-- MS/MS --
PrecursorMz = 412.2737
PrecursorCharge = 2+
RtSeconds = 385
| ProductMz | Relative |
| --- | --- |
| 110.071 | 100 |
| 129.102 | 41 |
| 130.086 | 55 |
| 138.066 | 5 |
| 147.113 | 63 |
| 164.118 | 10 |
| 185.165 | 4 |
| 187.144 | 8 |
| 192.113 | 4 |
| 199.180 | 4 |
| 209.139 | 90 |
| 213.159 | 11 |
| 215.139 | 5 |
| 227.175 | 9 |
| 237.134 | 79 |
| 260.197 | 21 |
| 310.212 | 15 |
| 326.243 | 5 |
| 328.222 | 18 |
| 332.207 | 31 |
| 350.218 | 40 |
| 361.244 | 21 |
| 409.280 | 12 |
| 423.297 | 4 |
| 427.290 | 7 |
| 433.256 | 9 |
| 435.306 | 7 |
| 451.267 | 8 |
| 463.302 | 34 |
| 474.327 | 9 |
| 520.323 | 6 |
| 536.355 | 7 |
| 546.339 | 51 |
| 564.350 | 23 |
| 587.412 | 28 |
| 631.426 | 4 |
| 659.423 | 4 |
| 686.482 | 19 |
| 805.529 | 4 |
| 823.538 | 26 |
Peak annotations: 147.113 -> y1 +K; 260.197 -> y2 +L; 361.244 -> y3 +T; 474.327 -> y4 +L; 587.412 -> y5 +L; 686.482 -> y6 +V; 237.134 -> b2 +HV; 350.218 -> b3 +L; 463.302 -> b4 +L; 564.350 -> b5 +T; 129.102 -> y1-18; 130.086 -> y1-17; 332.207 -> b3-18; 546.339 -> b5-18; 659.423 -> b6-18; 209.139 -> a2; 435.306 -> a4; 536.355 -> a5; 823.538 -> p; 185.165 -> VL-28 internal; 187.144 -> LT-28 internal; 199.180 -> LL-28 internal; 213.159 -> VL internal; 215.139 -> LT internal; 227.175 -> LL internal; 310.212 -> LLT-18 internal; 326.243 -> VLL internal; 328.222 -> LLT internal; 427.290 -> VLLT internal; 110.071 -> immonium H
Call: HVLLTLK, probability 80%; alternatively HVLLTIK, probability 20%
Leucine and isoleucine cannot be told apart here.
Measured neutral mass: 822.533 Da

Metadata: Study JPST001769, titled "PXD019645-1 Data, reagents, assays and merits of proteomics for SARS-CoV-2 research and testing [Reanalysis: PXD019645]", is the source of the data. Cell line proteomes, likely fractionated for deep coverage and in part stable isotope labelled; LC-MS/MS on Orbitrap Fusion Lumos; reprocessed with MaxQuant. Peptides were generated by digestion with trypsin. The spectra were recorded on Orbitrap Fusion Lumos.